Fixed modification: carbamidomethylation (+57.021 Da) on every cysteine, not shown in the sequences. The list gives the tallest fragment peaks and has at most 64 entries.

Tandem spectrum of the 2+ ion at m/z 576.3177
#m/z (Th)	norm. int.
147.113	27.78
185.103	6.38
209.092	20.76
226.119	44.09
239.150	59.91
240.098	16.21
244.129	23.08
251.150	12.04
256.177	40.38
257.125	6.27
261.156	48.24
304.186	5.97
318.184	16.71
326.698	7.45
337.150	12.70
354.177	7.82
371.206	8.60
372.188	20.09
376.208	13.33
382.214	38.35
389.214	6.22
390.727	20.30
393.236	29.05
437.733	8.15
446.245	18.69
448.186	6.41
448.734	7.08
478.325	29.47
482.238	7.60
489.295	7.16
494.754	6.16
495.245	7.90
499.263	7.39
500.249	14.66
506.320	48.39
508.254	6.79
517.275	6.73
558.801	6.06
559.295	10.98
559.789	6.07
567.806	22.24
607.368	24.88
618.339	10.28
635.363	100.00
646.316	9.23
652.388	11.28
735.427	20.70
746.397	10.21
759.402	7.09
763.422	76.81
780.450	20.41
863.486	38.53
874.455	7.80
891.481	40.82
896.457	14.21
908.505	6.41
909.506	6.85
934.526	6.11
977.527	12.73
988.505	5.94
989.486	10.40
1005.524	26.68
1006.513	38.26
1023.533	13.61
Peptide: VRHLEQQNK - firm, 99%
Modified residues: none | Theoretical neutral mass: 1150.6207 Da | Precursor error: +0.1 ppm | Intensity explained: 76% | Bond coverage: 7 of 8 | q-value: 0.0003 | Residues whose order the peaks leave open: V1-R2
Annotation:
ion	m/z
y1	147.113
b2-NH3	239.150
y2-NH3	244.129
HL internal	251.150
b2	256.177
QQ internal	257.125
y2	261.156
b5²⁺	318.184
y3-H2O	371.206
y3-NH3	372.188
b3-NH3	376.208
b6²⁺	382.214
y3	389.214
b3	393.236
b7-NH3²⁺	437.733
b7²⁺	446.245
y7²⁺	448.734
a4	478.325
b4-NH3	489.295
b8-NH3²⁺	494.754
y4-H2O	499.263
y4-NH3	500.249
b4	506.320
HLEQ internal	508.254
y4	517.275
precursor-NH3²⁺	567.806
a5	607.368
b5-NH3	618.339
b5	635.363
y5	646.316
a6	735.427
b6-NH3	746.397
y6	759.402
b6	763.422
a7	863.486
b7-NH3	874.455
b7	891.481
y7	896.457
a8	977.527
b8-NH3	988.505
b8	1005.524

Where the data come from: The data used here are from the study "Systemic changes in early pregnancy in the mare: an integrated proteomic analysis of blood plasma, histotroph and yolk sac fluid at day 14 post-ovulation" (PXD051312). Sample from Equus caballus. The proteins underwent trypsin digestion. Fragmented by HCD.